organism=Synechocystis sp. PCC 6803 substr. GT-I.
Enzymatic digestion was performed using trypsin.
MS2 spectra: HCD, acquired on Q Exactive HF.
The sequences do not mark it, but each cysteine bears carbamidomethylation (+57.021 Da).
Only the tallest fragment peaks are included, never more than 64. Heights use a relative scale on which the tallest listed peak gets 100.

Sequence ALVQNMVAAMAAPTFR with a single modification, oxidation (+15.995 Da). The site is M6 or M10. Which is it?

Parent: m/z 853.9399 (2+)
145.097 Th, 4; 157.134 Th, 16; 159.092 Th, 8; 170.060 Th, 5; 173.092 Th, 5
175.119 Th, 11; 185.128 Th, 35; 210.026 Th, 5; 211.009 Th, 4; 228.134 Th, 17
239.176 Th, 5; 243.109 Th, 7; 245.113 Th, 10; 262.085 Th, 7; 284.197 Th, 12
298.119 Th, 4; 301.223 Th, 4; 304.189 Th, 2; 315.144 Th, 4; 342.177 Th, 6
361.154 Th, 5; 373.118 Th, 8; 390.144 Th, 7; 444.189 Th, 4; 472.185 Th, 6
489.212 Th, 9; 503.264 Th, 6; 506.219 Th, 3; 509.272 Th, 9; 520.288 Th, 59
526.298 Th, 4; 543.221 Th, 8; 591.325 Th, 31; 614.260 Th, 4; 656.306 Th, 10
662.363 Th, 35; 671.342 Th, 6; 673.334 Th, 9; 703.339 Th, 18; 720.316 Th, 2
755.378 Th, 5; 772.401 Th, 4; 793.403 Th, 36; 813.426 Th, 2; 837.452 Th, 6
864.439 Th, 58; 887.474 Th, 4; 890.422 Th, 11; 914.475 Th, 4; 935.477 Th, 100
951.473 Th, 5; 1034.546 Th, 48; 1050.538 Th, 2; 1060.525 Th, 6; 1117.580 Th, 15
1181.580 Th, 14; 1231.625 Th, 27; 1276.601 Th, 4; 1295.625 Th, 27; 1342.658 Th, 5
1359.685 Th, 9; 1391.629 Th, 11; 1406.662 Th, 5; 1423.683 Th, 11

Compatible with y8 at 864.439, y9 at 935.477 and y10 at 1034.546: M6. Not compatible: M10. So it is M6: ALVQNM[Oxidation]VAAMAAPTFR.

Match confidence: 0.99
What each peak is: a2 = 157.134 | y1 = 175.119 | b2 = 185.128 | internal-VQ = 228.134 | internal-QN = 243.109 | internal-NM[Oxidation] = 262.085 | b3 = 284.197 | internal-VQN = 342.177 | internal-NM[Oxidation]V = 361.154 | internal-QNM[Oxidation] = 390.144 | internal-VQNM[Oxidation] = 489.212 | y4-NH3 = 503.264 | b5-NH3 = 509.272 | y4 = 520.288 | b5 = 526.298 | y5 = 591.325 | b6-NH3 = 656.306 | y6 = 662.363 | b6 = 673.334 | y13-H2O^2 = 703.339 | b7-NH3 = 755.378 | b7 = 772.401 | y7 = 793.403 | y8 = 864.439 | b9 = 914.475 | y9 = 935.477 | y10 = 1034.546 | y11-CH4SO = 1117.580 | y11 = 1181.580 | y12-CH4SO = 1231.625 | y12 = 1295.625 | y13-CH4SO = 1359.685 | y13-NH3 = 1406.662 | y13 = 1423.683